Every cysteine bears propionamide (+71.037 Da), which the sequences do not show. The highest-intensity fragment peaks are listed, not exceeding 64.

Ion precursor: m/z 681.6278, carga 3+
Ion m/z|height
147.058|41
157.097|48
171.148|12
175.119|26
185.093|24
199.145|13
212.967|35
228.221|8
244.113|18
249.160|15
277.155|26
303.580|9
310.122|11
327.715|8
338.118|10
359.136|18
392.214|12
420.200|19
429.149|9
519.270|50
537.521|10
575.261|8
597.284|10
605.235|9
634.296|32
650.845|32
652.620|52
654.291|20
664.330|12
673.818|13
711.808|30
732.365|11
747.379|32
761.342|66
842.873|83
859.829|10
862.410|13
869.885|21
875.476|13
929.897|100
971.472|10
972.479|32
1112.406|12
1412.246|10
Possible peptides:
* SPCYVDRDCDLDVACR, confident
Mods: only the fixed ones
Theoretical neutral mass: 2041.8656 Da
Mass error: -2.0 ppm
Explained intensity: 60%
Backbone bonds with an ion: 12 of 15
Protein: Aldehyde dehydrogenase family 3 member A2 (ALDH3A2, A0A3Q1LJ52)
Residues: 257-272
Order not shown by the fragments: R7-C9, A14-C15
Assignments:
- y14²⁺, 929.897
- y13²⁺, 842.873
- y12²⁺, 761.342
- y15³⁺, 652.620
- y4, 519.270
- a2, 157.097
- y6, 747.379
- y5, 634.296
- y11²⁺, 711.808
- y1, 175.119
- b2, 185.093
- y10²⁺, 654.291
- y3, 420.200
- b3, 359.136
- y7, 862.410
- int CY-CO, 310.122
- int CY, 338.118

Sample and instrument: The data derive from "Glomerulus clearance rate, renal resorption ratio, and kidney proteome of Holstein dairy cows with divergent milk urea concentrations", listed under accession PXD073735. Sample origin: Bos taurus. Recorded for this sample: strain: German Holstein; material: kidney cortex and medulla; medium: total mixed ration, 15% crude protein. The peptides come from proteins digested with trypsin. Note that the instrument was Q Exactive HF.